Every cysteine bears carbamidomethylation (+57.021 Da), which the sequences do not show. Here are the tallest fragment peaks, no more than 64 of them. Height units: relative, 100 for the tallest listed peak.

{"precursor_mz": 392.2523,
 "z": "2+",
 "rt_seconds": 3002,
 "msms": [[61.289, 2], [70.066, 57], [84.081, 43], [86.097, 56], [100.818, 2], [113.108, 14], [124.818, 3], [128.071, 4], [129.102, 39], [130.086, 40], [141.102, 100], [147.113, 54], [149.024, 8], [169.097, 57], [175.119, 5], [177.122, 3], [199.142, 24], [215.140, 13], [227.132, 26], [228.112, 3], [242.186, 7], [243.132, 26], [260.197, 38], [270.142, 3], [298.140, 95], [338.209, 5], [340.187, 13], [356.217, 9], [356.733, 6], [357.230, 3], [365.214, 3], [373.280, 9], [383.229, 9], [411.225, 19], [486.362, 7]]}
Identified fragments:
| m/z | ion |
|---|---|
| 70.066 | a1 |
| 84.081 | imm(K-NH3) |
| 86.097 | imm(L/I) |
| 129.102 | y1-H2O |
| 130.086 | y1-NH3 |
| 141.102 | a2 |
| 147.113 | y1 |
| 169.097 | b2 |
| 215.140 | int EI-CO |
| 242.186 | y2-H2O |
| 243.132 | int EI |
| 260.197 | y2 |
| 270.142 | a3 |
| 298.140 | b3 |
| 338.209 | int EII-H2O |
| 356.217 | int EII |
| 373.280 | y3 |
| 383.229 | a4 |
| 411.225 | b4 |
| 486.362 | y4 |
Top candidate: (+26)-AAEIILK
Chance of being right: 90%
PTMs: an acetaldehyde adduct on the N-terminus
Monoisotopic mass: 782.4902 Da
Precursor error: -0.2 ppm
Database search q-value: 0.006
Protein match: Large ribosomal subunit protein uL22 (rplV, P61182)
Protein positions: 47-53
Protein's organism: Streptococcus pneumoniae

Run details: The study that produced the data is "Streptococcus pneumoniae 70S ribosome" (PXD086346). Sample source (organism): Streptococcus pneumoniae TIGR4. Digest: trypsin. The mass spectrometer was Q Exactive HF.